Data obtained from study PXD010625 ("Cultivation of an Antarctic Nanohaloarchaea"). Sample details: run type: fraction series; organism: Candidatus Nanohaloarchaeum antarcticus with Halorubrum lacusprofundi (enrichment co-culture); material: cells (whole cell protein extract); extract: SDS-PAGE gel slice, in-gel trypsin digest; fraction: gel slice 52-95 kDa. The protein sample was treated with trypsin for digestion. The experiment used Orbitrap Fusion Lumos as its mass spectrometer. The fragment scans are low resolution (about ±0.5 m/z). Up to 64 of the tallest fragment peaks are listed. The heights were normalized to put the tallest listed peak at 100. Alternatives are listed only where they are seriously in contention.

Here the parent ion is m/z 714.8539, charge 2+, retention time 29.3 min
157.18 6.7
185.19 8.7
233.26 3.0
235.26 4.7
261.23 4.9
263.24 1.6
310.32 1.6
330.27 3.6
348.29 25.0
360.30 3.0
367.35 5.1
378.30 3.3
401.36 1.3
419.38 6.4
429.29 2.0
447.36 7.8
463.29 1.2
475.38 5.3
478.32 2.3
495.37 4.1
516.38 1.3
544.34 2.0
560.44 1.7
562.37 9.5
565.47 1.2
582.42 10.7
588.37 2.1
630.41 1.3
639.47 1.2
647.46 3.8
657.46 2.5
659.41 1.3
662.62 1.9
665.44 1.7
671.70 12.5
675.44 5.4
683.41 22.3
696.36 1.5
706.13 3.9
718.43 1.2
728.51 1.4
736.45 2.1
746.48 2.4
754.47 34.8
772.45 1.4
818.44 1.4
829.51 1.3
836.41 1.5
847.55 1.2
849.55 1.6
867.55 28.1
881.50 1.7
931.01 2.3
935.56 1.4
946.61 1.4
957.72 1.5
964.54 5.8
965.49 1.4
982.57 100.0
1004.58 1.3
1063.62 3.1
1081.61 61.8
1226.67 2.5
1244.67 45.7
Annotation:
| m/z | ion |
|---|---|
| 367.35 | y3 +GYK |
| 495.37 | y4 +Q |
| 582.42 | y5 +S |
| 683.41 | y6 +T |
| 754.47 | y7 +A |
| 867.55 | y8 +L |
| 982.57 | y9 +D |
| 1081.61 | y10 +V |
| 1244.67 | y11 +Y |
| 671.70 | y12++ +P |
| 185.19 | b2 +SP |
| 348.29 | b3 +Y |
| 447.36 | b4 +V |
| 562.37 | b5 +D |
| 675.44 | b6 +L |
| 746.48 | b7 +A |
| 847.55 | b8 +T |
| 478.32 | y4-NH3 |
| 736.45 | y7-H2O |
| 964.54 | y9-H2O |
| 1063.62 | y10-H2O |
| 1226.67 | y11-H2O |
| 330.27 | b3-H2O |
| 657.46 | b6-H2O |
| 157.18 | a2 |
| 419.38 | a4 |
| 647.46 | a6 |
| 706.13 | parent-H2O++ |
Peptide candidates:
* SPYVDLATSQGYK (almost certain)
Explained intensity: 86%
Backbone bonds with an ion: 10 of 12
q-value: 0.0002
Precursor neutral mass: 1427.693 Da
Order not shown by the fragments: G11-K13